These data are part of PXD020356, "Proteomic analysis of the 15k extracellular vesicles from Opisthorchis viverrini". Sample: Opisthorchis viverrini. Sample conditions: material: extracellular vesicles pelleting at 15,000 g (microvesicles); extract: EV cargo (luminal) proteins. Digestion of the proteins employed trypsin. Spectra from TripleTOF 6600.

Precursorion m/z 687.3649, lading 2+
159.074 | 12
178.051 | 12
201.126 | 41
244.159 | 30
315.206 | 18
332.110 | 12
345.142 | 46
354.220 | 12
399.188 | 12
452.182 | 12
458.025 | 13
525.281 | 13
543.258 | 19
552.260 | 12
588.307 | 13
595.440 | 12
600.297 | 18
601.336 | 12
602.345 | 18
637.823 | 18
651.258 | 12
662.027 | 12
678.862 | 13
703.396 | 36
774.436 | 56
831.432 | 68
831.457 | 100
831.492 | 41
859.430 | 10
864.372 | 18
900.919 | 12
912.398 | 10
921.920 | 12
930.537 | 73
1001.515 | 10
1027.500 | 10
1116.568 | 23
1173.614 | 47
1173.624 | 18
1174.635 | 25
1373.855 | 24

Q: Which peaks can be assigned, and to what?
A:
* 201.126 = b(2)
* 315.206 = y(3)
* 345.142 = int(TGGE)
* 600.297 = b(7)
* 602.345 = y(6)
* 637.823 = y(14) 2+
* 678.862 = parent-NH3 2+
* 703.396 = y(7)
* 774.436 = y(8)
* 831.457 = y(9)
* 859.430 = b(10)
* 930.537 = y(10)
* 1116.568 = y(12)
* 1173.614 = y(13)

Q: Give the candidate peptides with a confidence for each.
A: VTGGEVGATSSLAPK
Confidence: secure, 99%

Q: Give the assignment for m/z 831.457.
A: At m/z 831.457: y(9), corresponding to the last 9 residues (GATSSLAPK), charge 1+.

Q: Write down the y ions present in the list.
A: y3, y6, y7, y8, y9, y10, y12, y13 and y14.